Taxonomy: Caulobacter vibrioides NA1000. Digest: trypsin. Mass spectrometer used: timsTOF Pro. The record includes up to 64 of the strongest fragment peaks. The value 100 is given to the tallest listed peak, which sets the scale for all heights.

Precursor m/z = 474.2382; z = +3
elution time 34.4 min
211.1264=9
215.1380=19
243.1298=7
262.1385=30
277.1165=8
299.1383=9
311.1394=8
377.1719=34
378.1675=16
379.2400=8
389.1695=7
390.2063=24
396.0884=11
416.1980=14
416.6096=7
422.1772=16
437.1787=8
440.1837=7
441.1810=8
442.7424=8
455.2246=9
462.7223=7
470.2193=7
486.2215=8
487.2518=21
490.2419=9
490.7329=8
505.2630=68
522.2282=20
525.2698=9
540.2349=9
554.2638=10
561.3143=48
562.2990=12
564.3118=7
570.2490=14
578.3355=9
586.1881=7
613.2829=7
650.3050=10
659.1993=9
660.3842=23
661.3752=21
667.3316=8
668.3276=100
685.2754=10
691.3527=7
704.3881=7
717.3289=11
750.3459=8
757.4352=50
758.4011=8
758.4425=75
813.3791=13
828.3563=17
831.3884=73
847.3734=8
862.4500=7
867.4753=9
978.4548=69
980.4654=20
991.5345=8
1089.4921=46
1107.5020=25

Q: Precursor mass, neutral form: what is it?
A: Multiplying (m/z − 1.00728) by 3 gives a neutral mass of 1419.693 Da.

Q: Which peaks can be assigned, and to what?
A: {"y2": 262.1385, "y3": 377.1719, "y4": 505.2630, "y5": 668.3276, "y6": 831.3884, "y6++": 416.1980, "y7": 978.4548, "y8": 1107.5020, "y8++": 554.2638, "y10++": 667.3316, "y4-H2O": 487.2518, "y5-H2O": 650.3050, "y6-H2O": 813.3791, "y8-H2O": 1089.4921, "int(EF)": 277.1165, "int(FY)": 311.1394, "int(EFY)": 440.1837}

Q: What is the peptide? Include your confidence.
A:
1. SIIEFYYKDDK | confident, 99%

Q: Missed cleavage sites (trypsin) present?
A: After K8; 1 in total.